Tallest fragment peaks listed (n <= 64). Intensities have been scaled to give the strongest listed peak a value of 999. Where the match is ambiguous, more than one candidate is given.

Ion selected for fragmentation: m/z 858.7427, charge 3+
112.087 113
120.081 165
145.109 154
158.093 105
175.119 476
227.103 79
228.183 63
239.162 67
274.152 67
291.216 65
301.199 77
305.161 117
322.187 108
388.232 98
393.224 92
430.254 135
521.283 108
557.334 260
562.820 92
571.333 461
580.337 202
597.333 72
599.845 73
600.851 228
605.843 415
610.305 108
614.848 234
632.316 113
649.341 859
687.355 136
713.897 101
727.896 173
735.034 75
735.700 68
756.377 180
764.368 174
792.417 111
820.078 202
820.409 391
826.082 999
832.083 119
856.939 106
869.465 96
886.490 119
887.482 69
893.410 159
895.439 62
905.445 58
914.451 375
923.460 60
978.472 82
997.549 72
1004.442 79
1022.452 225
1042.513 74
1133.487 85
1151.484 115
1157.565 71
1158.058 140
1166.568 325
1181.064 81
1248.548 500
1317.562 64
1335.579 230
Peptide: [+144.1021]-ERQESLK[+144.1021]S[+79.9663]PEEEDQQAFR (confidence 0.85); or [+144.1021]-ERQES[+79.9663]LK[+144.1021]SPEEEDQQAFR (confidence 0.10)
Same sequence; the site is what is uncertain.
Modifications: an iTRAQ 4-plex tag on the N-terminus, an iTRAQ 4-plex tag on K7 and phosphorylation on S8; Precursor mass error: +2.3 ppm; Bond coverage: 13 of 17; Protein match: Nestin (Nes, Q6P5H2); Precursor neutral mass: 2573.206 Da
Annotation, assuming the first: 112.087 is R-NH3 immonium | 120.081 is F immonium | 145.109 is cleaved tag | 158.093 is y1-NH3 | 175.119 is y1 | 227.103 is internal-PE | 274.152 is b1 | 305.161 is y2-NH3 | 322.187 is y2 | 393.224 is y3 | 430.254 is b2 | 521.283 is y4 | 571.333 is b7-H2O 2+ | 580.337 is b7 2+ | 614.848 is b8-H3PO4 2+ | 632.316 is y5-NH3 | 649.341 is y5 | 687.355 is b4 | 727.896 is b10-H3PO4 2+ | 756.377 is b5-H2O | 764.368 is y6 | 792.417 is b11-H3PO4 2+ | 826.082 is parent-H3PO4 3+ | 856.939 is b12-H3PO4 2+ | 869.465 is b6-H2O | 893.410 is y7 | 895.439 is y14-H3PO4 2+ | 914.451 is b13-H3PO4 2+ | 978.472 is b14-H3PO4 2+ | 1004.442 is y8-H2O | 1022.452 is y8 | 1042.513 is b15-H3PO4 2+ | 1133.487 is y9-H2O | 1248.548 is y10 | 1317.562 is y11-H3PO4

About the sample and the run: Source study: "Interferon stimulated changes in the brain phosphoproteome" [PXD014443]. Sampled organism(s): Mus musculus. Sample conditions: material: primary astrocytes; extract: singly phosphorylated peptides; fraction: 2. Peptides were generated by digestion with trypsin. The experiment used Q Exactive as its mass spectrometer.